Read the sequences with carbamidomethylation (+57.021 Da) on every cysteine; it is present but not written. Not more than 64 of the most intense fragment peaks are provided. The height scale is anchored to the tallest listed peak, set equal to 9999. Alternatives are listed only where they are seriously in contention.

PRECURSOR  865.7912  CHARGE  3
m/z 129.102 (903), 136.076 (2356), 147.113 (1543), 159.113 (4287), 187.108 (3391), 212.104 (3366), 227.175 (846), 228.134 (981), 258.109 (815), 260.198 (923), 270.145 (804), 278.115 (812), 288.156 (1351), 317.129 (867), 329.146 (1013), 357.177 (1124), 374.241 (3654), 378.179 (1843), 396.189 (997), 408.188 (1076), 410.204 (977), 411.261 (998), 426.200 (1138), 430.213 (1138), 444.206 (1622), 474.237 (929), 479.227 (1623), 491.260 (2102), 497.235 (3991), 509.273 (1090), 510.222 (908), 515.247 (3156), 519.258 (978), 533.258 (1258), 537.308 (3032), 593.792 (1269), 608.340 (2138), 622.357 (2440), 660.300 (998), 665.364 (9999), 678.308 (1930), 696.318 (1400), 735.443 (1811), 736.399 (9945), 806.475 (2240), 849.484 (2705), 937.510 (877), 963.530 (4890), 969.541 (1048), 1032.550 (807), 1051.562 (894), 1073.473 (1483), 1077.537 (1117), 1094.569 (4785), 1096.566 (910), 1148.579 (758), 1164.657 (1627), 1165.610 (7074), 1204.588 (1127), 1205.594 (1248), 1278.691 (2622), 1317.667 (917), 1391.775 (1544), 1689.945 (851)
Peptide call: SVTSSAYPNPSILIAMNLAGAYNLK, 99%
PTMs: none; Molecular formula: C116H187N29O36S; Calculated monoisotopic mass: 2594.3414 Da; Precursor mass error: +4.0 ppm; Organism: Homo sapiens; Measured neutral mass: 2594.352 Da; Residues whose order the peaks leave open: S1-V2, S4-A6, P8-I12
Interpreted peaks:
y1-H2O+ 129.102
imm Y 136.076
y1+ 147.113
a2+ 159.113
b2+ 187.108
internal PN 212.104
internal IL 227.175
internal NL 228.134
y2+ 260.198
b3-H2O+ 270.145
internal YN 278.115
b3+ 288.156
internal AMN 317.129
b4-H2O+ 357.177
y3+ 374.241
internal PNPS 396.189
internal PSIL 411.261
internal IAMN 430.213
b5-H2O+ 444.206
internal PNPSI 509.273
b6-H2O+ 515.247
b6+ 533.258
y4+ 537.308
y5+ 608.340
internal PNPSIL 622.357
y6+ 665.364
b7-H2O+ 678.308
b7+ 696.318
y7+ 736.399
y8+ 849.484
y9+ 963.530
y10-NH3+ 1077.537
y10+ 1094.569
y11-NH3+ 1148.579
y11+ 1165.610
b12+ 1204.588
b12+ M+1 1205.594
y12+ 1278.691
b13+ 1317.667
y13+ 1391.775

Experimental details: Taxonomy: Homo sapiens. Fragmentation technique: HCD.